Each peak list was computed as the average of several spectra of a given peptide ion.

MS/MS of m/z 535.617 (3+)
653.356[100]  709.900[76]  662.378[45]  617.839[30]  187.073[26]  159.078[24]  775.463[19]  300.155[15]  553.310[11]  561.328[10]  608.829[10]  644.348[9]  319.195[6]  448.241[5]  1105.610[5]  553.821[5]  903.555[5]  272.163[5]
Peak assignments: 319.195 [y3 +TAK] | 448.241 [y4 +E] | 561.328 [y5 +L] | 662.378 [y6 +T] | 775.463 [y7 +I] | 903.555 [y8 +K] | 1105.610 [y10 +SD] | 553.310 [y10^2] | 617.839 [y11^2 +E] | 653.356 [y12^2 +A] | 709.900 [y13^2 +L] | 187.073 [b2 +DA] | 300.155 [b3 +L] | 644.348 [y6-H2O] | 608.829 [y11-H2O^2] | 159.078 [a2] | 272.163 [a3] | 553.821 [y10^2 iso1]
Possible peptides:
- DALAESDKITLETAK | 99%
Calculated monoisotopic mass: 1603.8305 Da; Matched intensity: 100%; Cleavages seen: 10 of 14; Residues whose order the peaks leave open: D1-A2, S6-D7, T13-K15

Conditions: In terms of species, the sample is from Zea mays. The spectra were recorded with CID fragmentation.